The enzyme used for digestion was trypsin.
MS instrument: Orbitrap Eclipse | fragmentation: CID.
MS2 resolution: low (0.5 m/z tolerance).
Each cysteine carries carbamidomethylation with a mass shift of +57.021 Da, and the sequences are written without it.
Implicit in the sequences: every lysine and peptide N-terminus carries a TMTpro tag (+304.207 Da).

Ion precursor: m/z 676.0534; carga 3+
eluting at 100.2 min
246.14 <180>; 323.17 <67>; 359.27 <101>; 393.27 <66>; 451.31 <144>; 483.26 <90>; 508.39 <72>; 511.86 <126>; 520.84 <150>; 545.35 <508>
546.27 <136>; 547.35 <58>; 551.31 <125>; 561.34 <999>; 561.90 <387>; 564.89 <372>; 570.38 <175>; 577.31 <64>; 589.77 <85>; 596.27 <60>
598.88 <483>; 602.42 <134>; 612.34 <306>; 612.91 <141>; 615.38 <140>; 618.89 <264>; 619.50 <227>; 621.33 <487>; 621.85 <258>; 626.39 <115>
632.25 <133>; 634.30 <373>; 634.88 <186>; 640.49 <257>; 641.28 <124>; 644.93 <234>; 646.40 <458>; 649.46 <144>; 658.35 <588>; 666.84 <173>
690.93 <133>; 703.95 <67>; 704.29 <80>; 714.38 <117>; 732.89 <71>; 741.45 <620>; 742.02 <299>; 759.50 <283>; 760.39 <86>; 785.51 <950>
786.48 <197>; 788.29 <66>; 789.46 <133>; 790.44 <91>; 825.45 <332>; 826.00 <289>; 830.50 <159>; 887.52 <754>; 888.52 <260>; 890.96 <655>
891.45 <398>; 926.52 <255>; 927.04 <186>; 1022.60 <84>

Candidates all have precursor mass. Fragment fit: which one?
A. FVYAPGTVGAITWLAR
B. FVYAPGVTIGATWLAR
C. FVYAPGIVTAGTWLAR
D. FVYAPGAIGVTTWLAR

Answer: A
b and y ions matched to peaks: 12 for A, 10 for B, 9 for C and 10 for D.

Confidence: very high, 99%
Identified fragments:
y2	246.14
y3	359.27
b4(2+)	393.27
y4	545.35
y4 iso1	546.27
b2	551.31
b8-18(2+)	561.34
b8(2+)	570.38
b9(2+)	598.88
y12(2+)	621.33
b10(2+)	634.30
y5	646.40
b11(2+)	690.93
b3	714.38
b12(2+)	741.45
y6	759.50
y6 iso1	760.39
b4	785.51
b4 iso1	786.48
y15(2+)	788.29
b13-18(2+)	825.45
y7	830.50
y8	887.52
y8 iso1	888.52
b14(2+)	890.96
b15(2+)	926.52
b7-18	1022.60